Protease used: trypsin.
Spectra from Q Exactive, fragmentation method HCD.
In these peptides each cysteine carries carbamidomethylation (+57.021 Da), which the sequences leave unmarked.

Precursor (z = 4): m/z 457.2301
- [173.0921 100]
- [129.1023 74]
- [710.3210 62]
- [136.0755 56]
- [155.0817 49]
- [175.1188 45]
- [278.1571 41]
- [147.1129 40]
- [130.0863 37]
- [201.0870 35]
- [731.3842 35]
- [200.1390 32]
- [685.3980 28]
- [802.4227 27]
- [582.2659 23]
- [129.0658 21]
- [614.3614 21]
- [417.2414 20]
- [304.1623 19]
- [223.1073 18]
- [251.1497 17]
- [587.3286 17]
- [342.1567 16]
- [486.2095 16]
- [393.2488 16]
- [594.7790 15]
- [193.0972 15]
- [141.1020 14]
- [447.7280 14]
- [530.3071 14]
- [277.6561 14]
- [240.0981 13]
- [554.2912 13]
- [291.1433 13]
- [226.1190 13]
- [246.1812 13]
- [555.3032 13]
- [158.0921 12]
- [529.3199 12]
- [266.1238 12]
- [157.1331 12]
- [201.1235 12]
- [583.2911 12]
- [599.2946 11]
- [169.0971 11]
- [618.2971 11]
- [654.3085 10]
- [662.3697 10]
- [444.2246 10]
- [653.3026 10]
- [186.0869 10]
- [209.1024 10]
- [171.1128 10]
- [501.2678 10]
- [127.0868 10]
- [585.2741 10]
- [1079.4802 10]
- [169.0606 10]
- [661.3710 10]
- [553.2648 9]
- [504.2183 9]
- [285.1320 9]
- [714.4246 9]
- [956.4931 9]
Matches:
  AEQGYIHAGPAGSGHFVK, 99%
Modifications: none | Calculated mass: 1824.8907 Da | Matched intensity: 39% | Bond coverage: 9 of 17 | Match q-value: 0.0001 | Residues whose order the peaks leave open: A1-E2, Q3-A8, G9-P10, G12-S13
Peak annotations: {"147.1129": "y1", "246.1812": "y2", "393.2488": "y3", "530.3071": "y4", "587.3286": "y5", "731.3842": "y7", "802.4227": "y8", "956.4931": "y10", "201.0870": "b2", "129.1023": "y1-H2O", "130.0863": "y1-NH3", "173.0921": "a2", "226.1190": "int AGP", "266.1238": "int HAG", "342.1567": "int GHF", "136.0755": "immonium Y"}